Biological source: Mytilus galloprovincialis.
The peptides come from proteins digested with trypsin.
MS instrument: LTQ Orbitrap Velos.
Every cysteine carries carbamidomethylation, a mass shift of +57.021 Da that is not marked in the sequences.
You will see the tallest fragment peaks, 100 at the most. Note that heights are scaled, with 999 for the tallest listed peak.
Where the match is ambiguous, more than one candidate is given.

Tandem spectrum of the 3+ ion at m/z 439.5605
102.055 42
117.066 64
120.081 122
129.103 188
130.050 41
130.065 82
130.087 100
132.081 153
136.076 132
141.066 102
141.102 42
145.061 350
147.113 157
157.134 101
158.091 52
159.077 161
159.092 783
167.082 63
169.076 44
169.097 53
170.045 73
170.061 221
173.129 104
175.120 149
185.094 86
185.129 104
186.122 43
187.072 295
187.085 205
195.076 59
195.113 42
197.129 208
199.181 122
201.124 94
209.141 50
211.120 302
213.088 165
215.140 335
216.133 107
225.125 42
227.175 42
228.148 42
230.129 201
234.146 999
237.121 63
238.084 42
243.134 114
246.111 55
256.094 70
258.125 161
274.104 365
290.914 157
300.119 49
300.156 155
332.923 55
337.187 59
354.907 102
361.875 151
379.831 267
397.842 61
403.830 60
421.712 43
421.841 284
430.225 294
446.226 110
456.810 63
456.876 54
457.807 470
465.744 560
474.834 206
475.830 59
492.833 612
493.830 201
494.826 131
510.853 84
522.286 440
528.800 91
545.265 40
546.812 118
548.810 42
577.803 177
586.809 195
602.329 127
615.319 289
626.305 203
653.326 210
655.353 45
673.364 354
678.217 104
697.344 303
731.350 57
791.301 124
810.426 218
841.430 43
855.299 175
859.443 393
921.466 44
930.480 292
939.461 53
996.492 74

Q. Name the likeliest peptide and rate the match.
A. SGELAWARPDSK [0.99]

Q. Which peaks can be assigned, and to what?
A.
ion	m/z
imm. E	102.06
a2+	117.07
y1-H2O+	129.10
y1-NH3+	130.09
b2+	145.06
y1+	147.11
int LA-CO	157.13
int GE-CO	159.08
imm. W	159.09
int PD-CO	185.09
int LA	185.13
int GE	187.07
int PD	213.09
int EL-CO	215.14
y2-H2O+	216.13
int EL-H2O	225.13
int AR	228.15
int AW-CO	230.13
y2+	234.15
int EL	243.13
a3+	246.11
b3-H2O+	256.09
int AW	258.13
b3+	274.10
int PDS	300.12
int GEL	300.16
y6++	337.19
y7-NH3++	421.71
y7++	430.23
y4+	446.23
y8++	465.74
y9++	522.29
y10-H2O++	577.80
y10++	586.81
y5+	602.33
y11++	615.32
y6-H2O+	655.35
y6+	673.36
y7-H2O+	841.43
y7+	859.44
y8+	930.48